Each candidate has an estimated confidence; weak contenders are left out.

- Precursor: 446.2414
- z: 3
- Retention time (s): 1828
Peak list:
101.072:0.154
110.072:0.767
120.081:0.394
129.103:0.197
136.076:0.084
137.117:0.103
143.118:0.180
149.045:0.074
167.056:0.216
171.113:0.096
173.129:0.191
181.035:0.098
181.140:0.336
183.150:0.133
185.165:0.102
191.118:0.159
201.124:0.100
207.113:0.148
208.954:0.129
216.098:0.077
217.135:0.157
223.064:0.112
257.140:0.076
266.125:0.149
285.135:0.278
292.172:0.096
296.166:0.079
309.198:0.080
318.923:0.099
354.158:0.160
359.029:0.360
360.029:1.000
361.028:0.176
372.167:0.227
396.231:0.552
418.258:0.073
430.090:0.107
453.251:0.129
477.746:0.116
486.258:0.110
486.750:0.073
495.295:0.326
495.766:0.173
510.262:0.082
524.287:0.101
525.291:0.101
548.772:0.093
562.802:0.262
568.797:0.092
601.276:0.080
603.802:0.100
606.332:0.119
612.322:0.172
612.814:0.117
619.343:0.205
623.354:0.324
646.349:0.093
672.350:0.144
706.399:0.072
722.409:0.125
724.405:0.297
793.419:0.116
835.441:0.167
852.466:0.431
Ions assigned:
mz,ion
101.072,immonium Q
110.072,immonium H
120.081,immonium F
173.129,a2
181.140,y1
201.124,b2
216.098,int. SQ
257.140,int. FH-CO
266.125,int. HQ
285.135,int. FH
292.172,y2-NH3
309.198,y2
354.158,int. SFH-H2O
372.167,int. SFH
396.231,y3
486.258,y8-H2O(2+)
486.750,y8-NH3(2+)
495.295,y4
568.797,y9(2+)
603.802,y10-NH3(2+)
606.332,y5-NH3
612.322,y10(2+)
623.354,y5
706.399,y6-H2O
724.405,y6
835.441,y7-NH3
852.466,y7
Candidate sequences:
#1 LSFHQTQVSQR[Label:13C(6)] (0.99)
Modified residues: a heavy SILAC label on R11; Chemical formula: C51[13C]6H91N19O18; Mass error: +2.5 ppm; Backbone bonds with an ion: 9 of 10; Source protein: FAST kinase domain-containing protein 4 (TBRG4, Q969Z0); Location: 305-315; Organism: Homo sapiens; Neutral mass: 1335.702 Da

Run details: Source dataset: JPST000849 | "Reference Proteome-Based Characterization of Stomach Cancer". The sample derives from Homo sapiens. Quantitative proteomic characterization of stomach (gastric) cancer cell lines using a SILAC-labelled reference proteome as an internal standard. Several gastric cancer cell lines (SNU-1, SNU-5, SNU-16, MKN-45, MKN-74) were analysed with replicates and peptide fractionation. Sample conditions: strain: SNU-1; material: cells; health: stomach cancer; fraction: fraction 7. Enzyme: trypsin. These are HCD spectra acquired on Q Exactive.